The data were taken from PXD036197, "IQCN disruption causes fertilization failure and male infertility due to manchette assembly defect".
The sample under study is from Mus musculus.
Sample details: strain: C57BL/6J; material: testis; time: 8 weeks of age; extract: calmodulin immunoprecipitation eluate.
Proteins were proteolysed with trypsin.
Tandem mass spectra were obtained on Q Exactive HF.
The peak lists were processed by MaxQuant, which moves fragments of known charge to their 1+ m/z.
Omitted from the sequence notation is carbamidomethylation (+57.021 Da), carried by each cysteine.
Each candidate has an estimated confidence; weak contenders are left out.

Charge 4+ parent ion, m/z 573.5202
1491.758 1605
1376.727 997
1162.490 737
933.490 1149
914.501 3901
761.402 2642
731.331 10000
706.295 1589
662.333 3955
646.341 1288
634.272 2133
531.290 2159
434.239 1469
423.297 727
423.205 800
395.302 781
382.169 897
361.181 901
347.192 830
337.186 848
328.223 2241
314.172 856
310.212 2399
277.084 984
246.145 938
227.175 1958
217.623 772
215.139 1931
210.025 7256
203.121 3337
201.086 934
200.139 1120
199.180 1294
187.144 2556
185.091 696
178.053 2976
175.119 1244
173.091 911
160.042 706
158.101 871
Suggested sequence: PAAPPPMVAEAPSGGTEPGSEGER (prob. 90%)
Mods: none
Formula: C96H151N27O36S
Monoisotopic mass: 2290.0536 Da
Error: -0.8 ppm
Intensity explained: 36%
Cleavages seen: 10 of 23
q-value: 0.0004
Source protein: Y-box-binding protein 2 (Ybx2, Q9Z2C8)
Residues: 191-214
Fragment matches: 731.331 is y7, 662.333 is b7, 761.402 is b8, 531.290 is b6, 634.272 is y6, 434.239 is b5, 175.119 is y1, 361.181 is y3, 337.186 is b4, 423.205 is internal PPPM, 1162.490 is y12